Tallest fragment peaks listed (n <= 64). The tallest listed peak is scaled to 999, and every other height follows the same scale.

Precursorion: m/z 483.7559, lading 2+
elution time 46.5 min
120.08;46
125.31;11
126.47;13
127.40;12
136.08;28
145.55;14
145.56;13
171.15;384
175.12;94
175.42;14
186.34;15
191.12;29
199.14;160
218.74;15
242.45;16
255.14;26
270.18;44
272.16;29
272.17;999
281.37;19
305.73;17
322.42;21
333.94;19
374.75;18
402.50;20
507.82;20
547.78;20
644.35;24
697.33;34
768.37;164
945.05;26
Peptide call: VVAFYDPR
Confidence: secure, 98%
PTMs: none; Formula: C46H67N11O12; Precursor mass error: +0.2 ppm; Share of listed intensity explained: 84%; Bond coverage: 4 of 7; From protein: DUF2333 domain-containing protein (THSYN_19225, A0A2K8UBA2); Protein's organism: Candidatus Thiodictyon; Measured neutral mass: 965.497 Da
Peak assignments:
* 120.08 = F immonium
* 136.08 = Y immonium
* 171.15 = a2
* 175.12 = y1
* 199.14 = b2
* 255.14 = y2-NH3
* 270.18 = b3
* 272.17 = y2
* 697.33 = y5
* 768.37 = y6

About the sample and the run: Species: Candidatus Thiodictyon syntrophicum str. Cad16. Experimental condition: strain: Cad16T; genome: GCA_002813775.1; material: cells from in situ dialysis bag culture; medium: autotrophic Pfennig's medium II; setting: Lake Cadagno chemocline, in situ. Protease: trypsin. How were the spectra acquired? On Q Exactive, using HCD.